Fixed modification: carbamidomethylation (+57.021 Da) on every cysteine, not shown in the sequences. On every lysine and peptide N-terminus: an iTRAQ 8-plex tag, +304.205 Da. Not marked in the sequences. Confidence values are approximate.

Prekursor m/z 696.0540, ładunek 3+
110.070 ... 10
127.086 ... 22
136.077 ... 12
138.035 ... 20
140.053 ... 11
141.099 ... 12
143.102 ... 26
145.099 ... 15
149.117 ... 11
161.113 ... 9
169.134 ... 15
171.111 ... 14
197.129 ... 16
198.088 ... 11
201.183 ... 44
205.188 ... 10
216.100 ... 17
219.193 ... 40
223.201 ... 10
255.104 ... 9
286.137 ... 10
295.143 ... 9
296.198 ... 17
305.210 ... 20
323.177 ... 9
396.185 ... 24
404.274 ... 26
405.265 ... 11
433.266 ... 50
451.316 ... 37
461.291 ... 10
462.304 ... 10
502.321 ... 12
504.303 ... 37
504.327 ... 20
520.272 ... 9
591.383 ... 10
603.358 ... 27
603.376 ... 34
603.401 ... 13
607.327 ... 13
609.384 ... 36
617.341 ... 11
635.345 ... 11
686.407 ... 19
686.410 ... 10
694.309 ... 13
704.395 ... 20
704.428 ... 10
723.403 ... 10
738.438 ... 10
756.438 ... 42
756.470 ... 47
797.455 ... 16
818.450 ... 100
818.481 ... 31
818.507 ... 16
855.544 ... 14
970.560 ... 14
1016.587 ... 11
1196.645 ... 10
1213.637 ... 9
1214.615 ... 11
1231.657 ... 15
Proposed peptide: QAVTNPTNTVFGTK
Confidence in the match: 0.99
Other contenders: n/a
Chemical formula: C78[13C]14H152N24[15N]2O28
Intensity explained: 39%
Backbone bonds with an ion: 10 of 13
Order taken from the database: P6-T7, N8-T9, G12-T13
Peak assignments: intact tag = 305.210, b1 = 433.266, y1 = 451.316, b2 = 504.303, y3-H2O = 591.383, b3 = 603.376, y3 = 609.384, b4-H2O = 686.410, b4 = 704.428, y4-H2O = 738.438, y4 = 756.470, y13-H2O++ = 818.450, b5 = 818.481, b7 = 1016.587, b9-H2O = 1213.637, b9-NH3 = 1214.615, b9 = 1231.657

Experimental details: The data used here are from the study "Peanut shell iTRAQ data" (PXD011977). Origin (species): Arachis hypogaea. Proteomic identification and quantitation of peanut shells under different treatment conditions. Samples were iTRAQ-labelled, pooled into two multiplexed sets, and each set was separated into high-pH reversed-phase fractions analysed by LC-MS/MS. Sample details: run type: fraction series; material: shell; extract: high-pH reversed-phase peptide fraction; itraq channels: mixed treatment conditions. The protein sample was treated with trypsin for digestion. Instrument = TripleTOF 5600.